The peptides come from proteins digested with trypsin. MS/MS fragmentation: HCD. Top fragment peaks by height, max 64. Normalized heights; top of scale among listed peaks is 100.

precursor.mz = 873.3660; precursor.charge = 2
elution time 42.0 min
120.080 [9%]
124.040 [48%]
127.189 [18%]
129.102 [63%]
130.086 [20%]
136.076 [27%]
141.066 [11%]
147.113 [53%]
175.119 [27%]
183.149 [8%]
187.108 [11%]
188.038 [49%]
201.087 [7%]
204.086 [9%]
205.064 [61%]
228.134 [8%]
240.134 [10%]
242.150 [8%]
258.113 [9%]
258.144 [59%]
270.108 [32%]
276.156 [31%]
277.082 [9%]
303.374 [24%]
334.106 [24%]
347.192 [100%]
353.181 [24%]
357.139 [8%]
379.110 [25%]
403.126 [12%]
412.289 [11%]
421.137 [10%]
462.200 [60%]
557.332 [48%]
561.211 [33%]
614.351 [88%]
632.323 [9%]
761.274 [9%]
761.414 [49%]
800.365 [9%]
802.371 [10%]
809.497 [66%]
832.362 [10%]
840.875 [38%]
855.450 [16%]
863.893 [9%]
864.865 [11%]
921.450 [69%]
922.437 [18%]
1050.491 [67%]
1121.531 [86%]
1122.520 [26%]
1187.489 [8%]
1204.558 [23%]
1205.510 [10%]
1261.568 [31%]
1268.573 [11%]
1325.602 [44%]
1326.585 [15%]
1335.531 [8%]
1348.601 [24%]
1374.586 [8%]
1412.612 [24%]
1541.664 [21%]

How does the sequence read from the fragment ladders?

The neutral mass is 1744.717 Da for the 2+ precursor at m/z 873.3660.

y series, reading in from the C-terminus, initial value water plus a proton (19.018):
y1 147.113: +128.095 = K
y2 276.156: +129.043 = E
y3 347.192: +71.036 = A
y5 557.332: +210.140 = maybe L/I + P; order not shown
y6 614.351: +57.019 = G
y7 761.414: +147.063 = F
y8 921.450: +160.036 = C(+57.02)
y9 1050.491: +129.041 = E
y10 1121.531: +71.040 = A
y11 1268.573: +147.042 = M(+15.99)
y12 1325.602: +57.029 = G
y14 1541.664: +216.062 = maybe D + T, or E + S; order not shown
Remainder from the last y ion to MH+: 204.06 = maybe G + M(+15.99); order not shown

The b series is read from the N-terminus and starts from a proton (1.007):
b2 205.064: +204.057 = maybe G + M(+15.99); order not shown
b3 334.106: +129.042 = E
b4 421.137: +87.031 = S

The steps fix <204.057>ESGM(ox)AEC(cam)FG<210.140>AEK, where a mass stands for residues that they leave open.

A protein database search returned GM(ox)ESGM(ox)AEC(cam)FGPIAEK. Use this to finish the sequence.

GM(ox) weighs 204.057, for the gap of 204.057.
PI weighs 210.137, for the gap of 210.140.
Total: 1744.711 Da calculated, 1744.717 Da from the precursor.

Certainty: very high
Peak identities:
| m/z | ion |
|---|---|
| 147.113 | y1 +K |
| 276.156 | y2 +E |
| 347.192 | y3 +A |
| 557.332 | y5 +PI |
| 614.351 | y6 +G |
| 761.414 | y7 +F |
| 921.450 | y8 +C(cam) |
| 1050.491 | y9 +E |
| 1121.531 | y10 +A |
| 1268.573 | y11 +M(ox) |
| 1325.602 | y12 +G |
| 1412.612 | y13 +S |
| 1541.664 | y14 +E |
| 205.064 | b2 +GM(ox) |
| 334.106 | b3 +E |
| 421.137 | b4 +S |
| 129.102 | y1-18 |
| 130.086 | y1-17 |
| 258.144 | y2-18 |
| 141.066 | b2-64 |
| 270.108 | b3-64 |
| 357.139 | b4-64 |
| 403.126 | b4-18 |
| 761.274 | b8-64 |
| 1335.531 | b13-64 |
| 201.087 | int AE |
| 120.080 | F immonium |